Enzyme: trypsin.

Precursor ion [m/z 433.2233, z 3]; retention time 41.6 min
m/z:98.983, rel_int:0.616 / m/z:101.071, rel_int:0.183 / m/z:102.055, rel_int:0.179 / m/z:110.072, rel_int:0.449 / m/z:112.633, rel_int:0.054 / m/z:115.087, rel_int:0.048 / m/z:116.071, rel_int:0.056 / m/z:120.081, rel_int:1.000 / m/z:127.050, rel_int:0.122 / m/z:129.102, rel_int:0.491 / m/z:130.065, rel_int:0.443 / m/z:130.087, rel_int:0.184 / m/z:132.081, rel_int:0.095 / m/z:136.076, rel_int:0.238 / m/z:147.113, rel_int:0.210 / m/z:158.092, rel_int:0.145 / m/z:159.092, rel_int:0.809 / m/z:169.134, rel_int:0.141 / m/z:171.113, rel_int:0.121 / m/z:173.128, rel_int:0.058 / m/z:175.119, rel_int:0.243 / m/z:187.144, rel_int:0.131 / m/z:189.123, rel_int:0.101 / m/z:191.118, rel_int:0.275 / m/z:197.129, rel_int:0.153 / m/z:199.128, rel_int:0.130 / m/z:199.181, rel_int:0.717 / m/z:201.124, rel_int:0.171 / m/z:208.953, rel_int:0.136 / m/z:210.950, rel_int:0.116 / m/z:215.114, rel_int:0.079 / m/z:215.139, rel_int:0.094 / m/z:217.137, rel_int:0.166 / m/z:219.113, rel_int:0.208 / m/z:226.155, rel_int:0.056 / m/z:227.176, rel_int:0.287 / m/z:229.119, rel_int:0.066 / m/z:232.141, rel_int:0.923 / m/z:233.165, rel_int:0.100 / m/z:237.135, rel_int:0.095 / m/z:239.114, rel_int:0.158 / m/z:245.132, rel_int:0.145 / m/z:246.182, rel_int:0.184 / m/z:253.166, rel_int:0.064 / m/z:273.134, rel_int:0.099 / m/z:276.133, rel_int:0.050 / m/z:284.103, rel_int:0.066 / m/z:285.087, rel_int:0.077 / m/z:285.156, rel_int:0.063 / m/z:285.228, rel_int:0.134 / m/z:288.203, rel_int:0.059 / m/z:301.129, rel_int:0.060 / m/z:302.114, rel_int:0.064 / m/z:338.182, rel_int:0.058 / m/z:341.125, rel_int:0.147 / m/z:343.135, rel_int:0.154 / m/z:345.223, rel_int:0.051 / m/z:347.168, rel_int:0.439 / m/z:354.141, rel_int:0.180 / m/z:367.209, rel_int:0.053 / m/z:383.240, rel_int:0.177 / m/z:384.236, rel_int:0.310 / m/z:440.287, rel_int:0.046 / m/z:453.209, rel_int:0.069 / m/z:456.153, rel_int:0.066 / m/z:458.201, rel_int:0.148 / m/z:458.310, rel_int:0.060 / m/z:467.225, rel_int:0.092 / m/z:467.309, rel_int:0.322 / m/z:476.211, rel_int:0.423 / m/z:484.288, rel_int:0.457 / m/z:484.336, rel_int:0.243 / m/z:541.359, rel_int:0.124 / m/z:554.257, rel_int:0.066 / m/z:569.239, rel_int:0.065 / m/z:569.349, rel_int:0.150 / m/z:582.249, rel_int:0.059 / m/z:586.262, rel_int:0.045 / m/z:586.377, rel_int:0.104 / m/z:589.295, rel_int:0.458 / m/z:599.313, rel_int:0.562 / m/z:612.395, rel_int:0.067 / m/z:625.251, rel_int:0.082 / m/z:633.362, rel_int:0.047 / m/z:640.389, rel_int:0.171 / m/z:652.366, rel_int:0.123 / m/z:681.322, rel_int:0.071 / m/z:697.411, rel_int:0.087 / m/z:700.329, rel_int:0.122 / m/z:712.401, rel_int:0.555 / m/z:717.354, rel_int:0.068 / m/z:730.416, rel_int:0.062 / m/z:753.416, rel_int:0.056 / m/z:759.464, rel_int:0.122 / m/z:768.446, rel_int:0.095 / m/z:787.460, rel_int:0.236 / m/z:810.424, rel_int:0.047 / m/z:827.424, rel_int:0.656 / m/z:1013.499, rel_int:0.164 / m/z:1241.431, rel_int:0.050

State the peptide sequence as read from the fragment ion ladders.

The precursor is at m/z 433.2233, its charge is 3+, and its neutral mass is 1296.648 Da.

Beginning at water plus a proton (19.018), read the y ions from the C-terminus:
y1 147.113: +128.095 = K
y2 246.182: +99.069 = V
y3 383.240: +137.058 = H
y4 484.288: +101.048 = T
y5 599.313: +115.025 = D
y6 712.401: +113.088 = L/I
y7 827.424: +115.023 = D
y8 1013.499: +186.075 = W
Last y ion to whole peptide (MH+): 284.16 = possibly Q + R

The b series goes from the N-terminus, and its starting value is a proton (1.007):
b2 171.113: +170.106 = possibly A + V, or G + L/I
b3 285.156: +114.043 = N
b5 586.262: +301.106 = possibly D + W

These singly charged ions give only part of the sequence: (170.106 Da)NWDLDTHVK. Leu and Ile weigh the same, so both are written L.

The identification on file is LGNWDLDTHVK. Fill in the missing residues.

LG weighs 170.106, for the gap of 170.106.
Its calculated mass is 1296.646 Da, and the precursor gives 1296.648.

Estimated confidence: 99%
Identified fragments: imm W 159.092, y7 827.424, y5 599.313, y6 712.401, y1-H2O 129.102, y4 484.288, imm H 110.072, y1 147.113, y1-NH3 130.087, y2 246.182, internal DTH 354.141, y3 383.240, y8 1013.499, b2 171.113, internal LDTH 467.225, internal DTHV 453.209, b5-NH3 569.239, b3 285.156, internal THV 338.182, b5 586.262